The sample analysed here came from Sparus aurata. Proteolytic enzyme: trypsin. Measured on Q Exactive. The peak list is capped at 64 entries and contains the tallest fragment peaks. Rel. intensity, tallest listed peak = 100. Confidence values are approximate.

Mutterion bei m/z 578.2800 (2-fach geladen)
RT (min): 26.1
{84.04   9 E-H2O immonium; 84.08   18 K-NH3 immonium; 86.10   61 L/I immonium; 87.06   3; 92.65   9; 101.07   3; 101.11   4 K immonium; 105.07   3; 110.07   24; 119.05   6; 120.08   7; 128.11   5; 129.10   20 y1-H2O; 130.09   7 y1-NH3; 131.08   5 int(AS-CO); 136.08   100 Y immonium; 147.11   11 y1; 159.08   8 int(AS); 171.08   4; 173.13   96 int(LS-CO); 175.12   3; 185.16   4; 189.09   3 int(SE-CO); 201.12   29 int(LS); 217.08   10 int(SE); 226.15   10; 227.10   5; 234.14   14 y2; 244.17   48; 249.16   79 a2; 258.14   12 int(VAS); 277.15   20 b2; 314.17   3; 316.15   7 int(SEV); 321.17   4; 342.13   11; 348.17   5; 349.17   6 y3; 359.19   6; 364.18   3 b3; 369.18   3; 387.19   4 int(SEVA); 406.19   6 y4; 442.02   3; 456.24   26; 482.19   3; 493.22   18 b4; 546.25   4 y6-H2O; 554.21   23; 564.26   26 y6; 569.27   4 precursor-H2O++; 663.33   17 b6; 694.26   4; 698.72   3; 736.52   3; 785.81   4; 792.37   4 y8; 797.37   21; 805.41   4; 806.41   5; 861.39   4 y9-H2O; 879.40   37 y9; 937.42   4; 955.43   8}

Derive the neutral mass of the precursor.
1154.545 Da = 2 × (m/z − 1.00728).

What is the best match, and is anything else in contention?
YLSEVASGDSK - 99%